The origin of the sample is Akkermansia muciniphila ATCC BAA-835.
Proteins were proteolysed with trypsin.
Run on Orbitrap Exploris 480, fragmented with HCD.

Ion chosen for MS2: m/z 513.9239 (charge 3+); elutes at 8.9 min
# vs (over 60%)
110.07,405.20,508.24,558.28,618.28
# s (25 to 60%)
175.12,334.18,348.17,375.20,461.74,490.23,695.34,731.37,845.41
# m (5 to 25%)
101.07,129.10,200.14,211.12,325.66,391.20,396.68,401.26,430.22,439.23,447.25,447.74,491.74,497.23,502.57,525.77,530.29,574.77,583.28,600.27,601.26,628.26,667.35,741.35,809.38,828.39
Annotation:
* 175.12 = y1
* 375.20 = y3
* 490.23 = y4
* 618.28 = y5
* 731.37 = y6
* 845.41 = y7
* 491.74 = y8++
* 430.22 = b4
* 558.28 = b5
* 695.34 = b6
* 348.17 = b6++
* 809.38 = b7
* 405.20 = b7++
* 461.74 = b8++
* 525.77 = b9++
* 583.28 = b10++
* 600.27 = y5-H2O
* 601.26 = y5-NH3
* 828.39 = y7-NH3
* 211.12 = b2-NH3
* 396.68 = b7-NH3++
* 574.77 = b10-NH3++
* 530.29 = a5
* 667.35 = a6
* 508.24 = parent-NH3+++
* 101.07 = imm. Q
* 110.07 = imm. H
Peptide: ARAMQHNLQDAER
Confidence in the match: high
Modifications: none | Calculated monoisotopic mass: 1538.7372 Da | Mass error: +8.2 ppm | Matched intensity: 85% | Bond coverage: 8 of 12 | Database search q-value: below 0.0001 | Protein: oxoglutarate dehydrogenase (succinyl-transferring) (Amuc_1693, B2UM67) | Protein positions: 319-331 | Observed mass: 1538.750 Da